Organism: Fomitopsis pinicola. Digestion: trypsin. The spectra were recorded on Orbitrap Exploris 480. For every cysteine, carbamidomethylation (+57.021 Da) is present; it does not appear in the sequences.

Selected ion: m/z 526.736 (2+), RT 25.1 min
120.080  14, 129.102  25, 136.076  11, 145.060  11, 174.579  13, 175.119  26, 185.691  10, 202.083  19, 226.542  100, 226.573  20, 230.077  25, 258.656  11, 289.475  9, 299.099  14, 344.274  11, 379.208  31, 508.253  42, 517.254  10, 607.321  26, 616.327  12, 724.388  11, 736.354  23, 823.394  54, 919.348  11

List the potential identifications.
NDSEVEGFR
How sure: almost certain

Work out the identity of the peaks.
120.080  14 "immonium F", 129.102  25 "?", 136.076  11 "?", 145.060  11 "?", 174.579  13 "?", 175.119  26 "y1", 185.691  10 "?", 202.083  19 "a2", 226.542  100 "?", 226.573  20 "?", 230.077  25 "b2", 258.656  11 "?", 289.475  9 "?", 299.099  14 "b3-H2O", 344.274  11 "?", 379.208  31 "y3", 508.253  42 "y4", 517.254  10 "?", 607.321  26 "y5", 616.327  12 "?", 724.388  11 "?", 736.354  23 "?", 823.394  54 "y7", 919.348  11 "?"

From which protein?
Creatinase/aminopeptidase (FOMPIDRAFT_1025722, S8DQN6, Fomitopsis schrenkii), residues 323 to 331.

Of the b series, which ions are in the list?
b2.

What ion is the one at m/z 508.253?
For m/z 508.253, the assignment is y4: the last 4 residues (EGFR), charge 1+.

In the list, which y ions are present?
y1, y3, y4, y5 and y7.